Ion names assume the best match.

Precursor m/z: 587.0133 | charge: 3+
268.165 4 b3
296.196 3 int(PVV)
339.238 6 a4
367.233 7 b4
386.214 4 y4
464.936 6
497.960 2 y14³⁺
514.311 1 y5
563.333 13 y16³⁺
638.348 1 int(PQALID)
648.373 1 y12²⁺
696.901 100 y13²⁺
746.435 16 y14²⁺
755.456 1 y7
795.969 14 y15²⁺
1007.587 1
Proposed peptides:
#1 APVVPQALIDQLKPGGR 90%
Calculated mass: 1758.0152 Da
Precursor mass error: +1.6 ppm
Explained intensity: 96%
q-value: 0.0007
Species: Homo sapiens
Measured neutral mass: 1758.018 Da
Order taken from the database: Q6-D10, Q11-L12, P14-R17

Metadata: Sample: Homo sapiens. Size-selected gel bands cut and in-gel trypsin digested; peptides extracted with acetonitrile/formic acid; nano reverse-phase C18 LC (2.6 µm beads, 30 cm) gradient; LTQ Orbitrap Velos Pro data-dependent MS/MS, label-free. Conditions of this sample: material: cerebral cortex; time: adult. Proteins were proteolysed with trypsin. Spectra were acquired by CID fragmentation; the instrument was LTQ Orbitrap Velos.